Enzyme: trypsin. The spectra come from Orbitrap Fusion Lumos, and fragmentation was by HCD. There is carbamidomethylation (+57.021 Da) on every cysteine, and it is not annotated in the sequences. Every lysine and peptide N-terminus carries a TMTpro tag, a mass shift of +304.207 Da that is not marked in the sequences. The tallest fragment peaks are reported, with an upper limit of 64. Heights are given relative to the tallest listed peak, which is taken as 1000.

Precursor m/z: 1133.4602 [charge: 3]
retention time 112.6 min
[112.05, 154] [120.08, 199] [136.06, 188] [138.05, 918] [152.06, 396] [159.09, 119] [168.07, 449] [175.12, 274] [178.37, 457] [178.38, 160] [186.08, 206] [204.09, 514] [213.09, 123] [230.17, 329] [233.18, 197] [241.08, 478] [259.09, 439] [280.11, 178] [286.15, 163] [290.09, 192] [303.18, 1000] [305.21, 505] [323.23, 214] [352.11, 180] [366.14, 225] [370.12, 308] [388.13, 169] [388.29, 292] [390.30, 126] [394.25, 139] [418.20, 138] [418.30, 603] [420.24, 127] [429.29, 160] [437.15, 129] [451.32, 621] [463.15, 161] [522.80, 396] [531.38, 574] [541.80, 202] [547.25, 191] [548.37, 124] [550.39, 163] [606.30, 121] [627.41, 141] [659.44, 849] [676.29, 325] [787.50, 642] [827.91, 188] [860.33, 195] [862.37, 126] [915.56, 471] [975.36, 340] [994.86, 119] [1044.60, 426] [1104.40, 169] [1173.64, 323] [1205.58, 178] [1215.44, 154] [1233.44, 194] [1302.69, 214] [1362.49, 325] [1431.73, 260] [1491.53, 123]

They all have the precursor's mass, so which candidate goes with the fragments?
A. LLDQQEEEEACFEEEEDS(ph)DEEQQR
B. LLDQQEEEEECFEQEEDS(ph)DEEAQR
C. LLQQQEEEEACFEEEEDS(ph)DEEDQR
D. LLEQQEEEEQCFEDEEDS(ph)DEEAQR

LLQQQEEEEACFEEEEDS(ph)DEEDQR, labeled C. How many b and y ions does each candidate match? 5 for A, 4 for B, 14 for C and 4 for D.

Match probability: 0.99
Assignments: 175.12 = y1 | 303.18 = y2 | 418.20 = y3 | 547.25 = y4 | 676.29 = y5 | 418.30 = b1 | 531.38 = b2 | 659.44 = b3 | 787.50 = b4 | 915.56 = b5 | 1044.60 = b6 | 1173.64 = b7 | 1302.69 = b8 | 1431.73 = b9 | 286.15 = y2-17 | 860.33 = y7-98 | 975.36 = y8-98 | 1104.40 = y9-98 | 1233.44 = y10-98 | 1362.49 = y11-98 | 1491.53 = y12-98 | 390.30 = a1 | 241.08 = internal-EE-18 | 259.09 = internal-EE | 370.12 = internal-EEE-18 | 388.13 = internal-EEE | 437.15 = internal-CFE | 120.08 = immonium F | 305.21 = intact tag